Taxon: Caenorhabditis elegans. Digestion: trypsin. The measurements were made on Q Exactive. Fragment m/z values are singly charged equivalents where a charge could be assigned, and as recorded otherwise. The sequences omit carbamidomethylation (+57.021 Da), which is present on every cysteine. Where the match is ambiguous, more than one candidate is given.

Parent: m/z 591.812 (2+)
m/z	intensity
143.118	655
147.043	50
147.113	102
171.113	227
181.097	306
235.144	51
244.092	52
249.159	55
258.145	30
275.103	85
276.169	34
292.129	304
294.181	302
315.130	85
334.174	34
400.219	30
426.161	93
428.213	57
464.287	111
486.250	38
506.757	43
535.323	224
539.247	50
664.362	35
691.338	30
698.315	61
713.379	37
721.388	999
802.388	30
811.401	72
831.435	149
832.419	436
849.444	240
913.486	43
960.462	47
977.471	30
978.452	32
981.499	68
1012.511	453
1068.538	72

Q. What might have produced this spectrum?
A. AVYQGEAGIFK [high]

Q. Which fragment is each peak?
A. 721.388 y(7), 143.118 a(2), 1012.511 y(9), 832.419 y(8)-NH3, 292.129 int(YQ), 294.181 y(2), 849.444 y(8), 171.113 b(2), 535.323 y(5), 831.435 y(8)-H2O, 464.287 y(4), 147.113 y(1), 315.130 int(QGE), 506.757 y(9)++, 664.362 y(6), 334.174 b(3), 276.169 y(2)-H2O